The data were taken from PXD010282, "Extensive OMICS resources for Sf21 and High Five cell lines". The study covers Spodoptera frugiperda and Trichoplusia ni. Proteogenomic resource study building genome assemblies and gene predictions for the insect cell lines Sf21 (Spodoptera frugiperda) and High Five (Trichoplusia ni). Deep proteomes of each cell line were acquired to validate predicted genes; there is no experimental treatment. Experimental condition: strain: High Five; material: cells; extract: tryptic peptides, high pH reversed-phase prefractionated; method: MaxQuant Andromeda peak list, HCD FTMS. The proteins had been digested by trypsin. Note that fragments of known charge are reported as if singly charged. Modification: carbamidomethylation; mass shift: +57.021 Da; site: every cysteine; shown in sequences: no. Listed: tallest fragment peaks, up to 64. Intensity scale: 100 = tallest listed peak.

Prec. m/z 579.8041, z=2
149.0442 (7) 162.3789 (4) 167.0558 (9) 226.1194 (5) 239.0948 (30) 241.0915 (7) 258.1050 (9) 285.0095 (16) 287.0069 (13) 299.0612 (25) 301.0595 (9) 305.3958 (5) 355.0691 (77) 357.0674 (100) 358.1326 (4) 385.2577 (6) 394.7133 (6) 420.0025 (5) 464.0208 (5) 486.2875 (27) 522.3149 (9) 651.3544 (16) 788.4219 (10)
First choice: GAELHEHPLR - 90%
PTMs: none
Molecular formula: C50H79N17O15
Explained intensity: 14%
Backbone bonds with an ion: 5 of 9
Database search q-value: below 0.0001
Species: Trichoplusia ni
Peak identities:
149.0442 (7)(?) 162.3789 (4)(?) 167.0558 (9)(?) 226.1194 (5)(?) 239.0948 (30)(?) 241.0915 (7)(?) 258.1050 (9)(b3+) 285.0095 (16)(?) 287.0069 (13)(?) 299.0612 (25)(?) 301.0595 (9)(?) 305.3958 (5)(?) 355.0691 (77)(?) 357.0674 (100)(?) 358.1326 (4)(?) 385.2577 (6)(y3+) 394.7133 (6)(y6++) 420.0025 (5)(?) 464.0208 (5)(?) 486.2875 (27)(?) 522.3149 (9)(y4+) 651.3544 (16)(y5+) 788.4219 (10)(y6+)